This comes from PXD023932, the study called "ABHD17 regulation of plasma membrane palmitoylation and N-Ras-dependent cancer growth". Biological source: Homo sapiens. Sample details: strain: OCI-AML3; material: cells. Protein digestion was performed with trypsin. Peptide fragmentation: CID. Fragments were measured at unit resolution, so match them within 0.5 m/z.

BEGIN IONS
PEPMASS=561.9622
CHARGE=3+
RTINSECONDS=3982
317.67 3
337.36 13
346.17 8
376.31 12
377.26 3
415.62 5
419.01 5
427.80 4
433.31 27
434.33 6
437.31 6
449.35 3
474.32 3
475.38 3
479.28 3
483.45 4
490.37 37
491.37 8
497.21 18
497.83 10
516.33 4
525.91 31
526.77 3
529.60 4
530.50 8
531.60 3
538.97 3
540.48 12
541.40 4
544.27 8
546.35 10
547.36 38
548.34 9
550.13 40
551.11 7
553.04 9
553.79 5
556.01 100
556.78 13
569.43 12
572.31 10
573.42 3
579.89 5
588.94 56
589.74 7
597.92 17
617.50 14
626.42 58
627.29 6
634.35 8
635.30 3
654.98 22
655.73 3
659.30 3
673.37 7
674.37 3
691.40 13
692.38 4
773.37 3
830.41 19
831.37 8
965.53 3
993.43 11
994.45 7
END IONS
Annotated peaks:
y(1)	376.31
y(2)	433.31
y(3)	490.37
y(4)	547.36
y(5)	634.35
y(5)²⁺	317.67
y(6)	691.40
y(6)²⁺	346.17
y(7)²⁺	427.80
b(4)	572.31
b(5)	659.30
b(7)	773.37
b(8)	830.41
b(9)	993.43
b(9)²⁺	497.21
b(10)²⁺	525.91
b(11)²⁺	569.43
b(12)²⁺	597.92
b(13)²⁺	626.42
b(14)²⁺	654.98
y(6)-H2O	673.37
b(12)-H2O²⁺	588.94
precursor-H2O³⁺	556.01
y(1) M+1	377.26
y(2) M+1	434.33
y(3) M+1	491.37
y(4) M+1	548.34
b(4) M+1	573.42
y(5) M+1	635.30
y(6) M+1	692.38
b(8) M+1	831.37
b(9) M+1	994.45
Candidates:
1. (tmt)-GGS(fo)ISGGGYGSGGGK(tmt) [uncertain]
2. (tmt)-GGSIS(fo)GGGYGSGGGK(tmt) [outside chance]